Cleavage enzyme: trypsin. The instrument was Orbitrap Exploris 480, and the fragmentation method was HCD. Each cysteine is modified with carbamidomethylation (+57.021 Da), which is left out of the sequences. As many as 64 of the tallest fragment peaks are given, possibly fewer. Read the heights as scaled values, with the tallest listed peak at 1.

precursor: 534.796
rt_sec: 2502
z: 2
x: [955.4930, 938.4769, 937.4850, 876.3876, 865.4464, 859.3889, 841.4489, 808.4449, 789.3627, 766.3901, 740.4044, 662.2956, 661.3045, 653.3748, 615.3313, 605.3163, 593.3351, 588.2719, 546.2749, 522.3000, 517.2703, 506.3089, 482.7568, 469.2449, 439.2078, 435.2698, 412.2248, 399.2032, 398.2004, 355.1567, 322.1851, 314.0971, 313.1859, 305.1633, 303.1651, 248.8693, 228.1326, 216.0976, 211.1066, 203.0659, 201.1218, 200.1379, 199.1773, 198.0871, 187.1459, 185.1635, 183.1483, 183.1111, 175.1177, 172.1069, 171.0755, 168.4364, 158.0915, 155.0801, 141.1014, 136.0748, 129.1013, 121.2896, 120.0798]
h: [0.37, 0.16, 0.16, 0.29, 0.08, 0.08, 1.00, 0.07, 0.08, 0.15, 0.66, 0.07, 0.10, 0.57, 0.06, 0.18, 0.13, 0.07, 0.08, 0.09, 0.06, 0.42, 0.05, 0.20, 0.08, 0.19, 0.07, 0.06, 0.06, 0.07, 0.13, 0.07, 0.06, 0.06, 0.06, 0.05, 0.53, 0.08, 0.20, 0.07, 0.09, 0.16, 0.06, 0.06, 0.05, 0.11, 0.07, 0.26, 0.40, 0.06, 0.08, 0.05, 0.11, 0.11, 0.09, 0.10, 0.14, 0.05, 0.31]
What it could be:
#1 LNTSFALFR - almost certain
Modified residues: none; Monoisotopic mass: 1067.5764 Da; Explained intensity: 60%; Bonds covered: 8 of 8; Observed mass: 1067.577 Da
Fragment assignments:
841.4489	y7
740.4044	y6
653.3748	y5
228.1326	b2
506.3089	y4
175.1177	y1
955.4930	y8
120.0798	immonium F
469.2449	y8-H2O²⁺
211.1066	b2-NH3
435.2698	y3
937.4850	y8-H2O
200.1379	a2
322.1851	y2
158.0915	y1-NH3
216.0976	int(NT)
412.2248	y7-H2O²⁺
398.2004	b4-H2O
198.0871	int(NT-H2O)
Likely co-fragmented peptide: QALINAISQDFSHR [z=3] - b3 313.1859, y4 546.2749, y5 661.3045, y6 789.3627, y7 876.3876